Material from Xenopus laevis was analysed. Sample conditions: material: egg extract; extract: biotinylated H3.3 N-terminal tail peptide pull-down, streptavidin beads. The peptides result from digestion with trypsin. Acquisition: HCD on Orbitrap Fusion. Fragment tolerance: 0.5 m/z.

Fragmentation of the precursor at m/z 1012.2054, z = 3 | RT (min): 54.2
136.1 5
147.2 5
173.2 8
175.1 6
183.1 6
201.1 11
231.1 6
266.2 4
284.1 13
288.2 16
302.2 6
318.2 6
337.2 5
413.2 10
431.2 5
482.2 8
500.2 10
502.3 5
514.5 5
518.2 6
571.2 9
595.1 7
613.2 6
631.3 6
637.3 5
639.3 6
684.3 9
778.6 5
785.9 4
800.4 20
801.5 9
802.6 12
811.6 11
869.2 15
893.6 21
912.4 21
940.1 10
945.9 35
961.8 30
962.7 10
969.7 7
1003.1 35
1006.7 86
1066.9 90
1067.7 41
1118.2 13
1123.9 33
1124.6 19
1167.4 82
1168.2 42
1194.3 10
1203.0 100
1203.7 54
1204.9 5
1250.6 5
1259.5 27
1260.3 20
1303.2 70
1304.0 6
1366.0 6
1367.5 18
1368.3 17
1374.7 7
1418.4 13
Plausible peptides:
* EATESLASNPIHYRPVAVALDTKGPEIR, probability 0.99
Calculated monoisotopic mass: 3033.5883 Da | Explained intensity: 58% | Backbone bonds with an ion: 15 of 27 | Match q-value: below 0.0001
Fragment assignments: 136.1: imm(Y); 173.2: a2; 175.1: y1; 183.1: b2-H2O; 201.1: b2; 284.1: b3-H2O; 288.2: y2; 302.2: b3; 413.2: b4-H2O; 431.2: b4; 500.2: b5-H2O; 518.2: b5; 571.2: y5; 631.3: b6; 684.3: b7-H2O; 778.6: y21^3+; 800.4: y7; 801.5: y7 13C; 802.6: y15-H2O^2+ or y22^3+; 811.6: y15^2+; 869.2: y24^3+; 945.9: y26^3+; 961.8: y17^2+; 1066.9: y19^2+; 1118.2: b21^2+; 1123.9: y20^2+; 1167.4: y21^2+; 1203.0: y22^2+; 1250.6: b12; 1259.5: y23^2+; 1303.2: y24^2+; 1367.5: y25^2+